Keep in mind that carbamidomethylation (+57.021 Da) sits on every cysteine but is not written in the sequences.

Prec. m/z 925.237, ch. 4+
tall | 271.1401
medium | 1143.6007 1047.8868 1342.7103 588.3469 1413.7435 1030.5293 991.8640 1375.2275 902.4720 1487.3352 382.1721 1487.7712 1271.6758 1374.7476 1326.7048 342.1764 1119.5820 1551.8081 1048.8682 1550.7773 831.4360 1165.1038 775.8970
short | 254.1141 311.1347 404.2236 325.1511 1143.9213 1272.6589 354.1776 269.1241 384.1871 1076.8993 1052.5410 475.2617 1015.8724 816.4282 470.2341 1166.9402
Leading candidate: AQAAGASPAPAGPPPKPQPQTQVHAAQLQAQDIAGTAR
Confidence in the match: 99%
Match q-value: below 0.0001
Fragment matches: 404.2236 [y4]; 475.2617 [y5]; 588.3469 [y6]; 831.4360 [y8]; 902.4720 [y9]; 1030.5293 [y10]; 1143.6007 [y11]; 1271.6758 [y12]; 1342.7103 [y13]; 1413.7435 [y14]; 1550.7773 [y15]; 775.8970 [y15(2+)]; 1052.5410 [y20(2+)]; 1165.1038 [y22(2+)]; 1374.7476 [y26(2+)]; 991.8640 [y29(3+)]; 1047.8868 [y31(3+)]; 1076.8993 [y32(3+)]; 1119.5820 [y34(3+)]; 1166.9402 [y36(3+)]; 271.1401 [b3]; 342.1764 [b4]; 470.2341 [b6]; 816.4282 [y16-H2O(2+)]; 254.1141 [b3-NH3]; 325.1511 [b4-NH3]; 382.1721 [b5-NH3]; 354.1776 [internal-QPQ]

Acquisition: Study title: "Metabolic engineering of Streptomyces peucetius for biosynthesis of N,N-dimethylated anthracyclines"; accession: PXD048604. The sample was prepared from Streptomyces peucetius subsp. caesius. The digest was prepared with trypsin. The spectra come from Q Exactive HF, and fragmentation was by HCD.